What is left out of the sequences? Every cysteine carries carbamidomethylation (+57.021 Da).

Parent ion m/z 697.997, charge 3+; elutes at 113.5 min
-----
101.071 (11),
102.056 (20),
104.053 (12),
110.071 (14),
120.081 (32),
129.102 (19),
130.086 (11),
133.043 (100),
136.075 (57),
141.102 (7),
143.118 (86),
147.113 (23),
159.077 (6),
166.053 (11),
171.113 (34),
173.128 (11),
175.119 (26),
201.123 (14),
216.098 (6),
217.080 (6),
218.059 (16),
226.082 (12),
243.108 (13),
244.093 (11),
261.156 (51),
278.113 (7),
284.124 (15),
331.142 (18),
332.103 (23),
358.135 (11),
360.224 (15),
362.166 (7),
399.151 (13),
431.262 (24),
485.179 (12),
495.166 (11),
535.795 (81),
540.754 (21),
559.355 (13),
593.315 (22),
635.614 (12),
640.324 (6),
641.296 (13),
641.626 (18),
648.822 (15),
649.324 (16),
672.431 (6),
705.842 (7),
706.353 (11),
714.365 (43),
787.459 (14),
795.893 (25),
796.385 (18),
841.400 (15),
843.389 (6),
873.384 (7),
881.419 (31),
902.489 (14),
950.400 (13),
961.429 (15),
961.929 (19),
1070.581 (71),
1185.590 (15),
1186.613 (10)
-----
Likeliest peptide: GLCGNYNQDPADDLKAVGGK - 99%
PTMs: only the fixed ones | Protein match: IgGFc-binding protein (FCGBP, Q9Y6R7) | Species: Homo sapiens | Precursor neutral mass: 2090.969 Da
Fragment ions: 101.071: immonium Q, 129.102: y1-H2O, 130.086: y1-NH3, 133.043: immonium C(cam), 136.075: immonium Y, 143.118: a2, 147.113: y1, 171.113: b2, 216.098: internal QD-CO, 218.059: internal CG, 243.108: internal NQ, 244.093: internal QD, 261.156: y3, 278.113: internal NY, 284.124: internal DPA, 331.142: b3, 332.103: internal CGN, 358.135: internal NQD, 360.224: y4, 399.151: internal DPAD, 431.262: y5, 485.179: b5-NH3, 495.166: internal CGNY, 535.795: y11^2, 559.355: y6, 593.315: y12^2, 641.296: y18^3, 641.626: y18^3 13C, 648.822: y13-NH3^2, 649.324: y13-NH3^2 13C, 672.431: y7, 705.842: y14-NH3^2, 714.365: y14^2, 787.459: y8, 795.893: y15^2, 881.419: y17^2, 902.489: y9, 961.429: y18^2, 961.929: y18^2 13C, 1070.581: y11, 1185.590: y12

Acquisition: This one is from Homo sapiens. Recorded for this sample: material: colorectal tissue, microdissected cells (FFPE); clinical group: normal mucosa. Tandem mass spectra were obtained by HCD.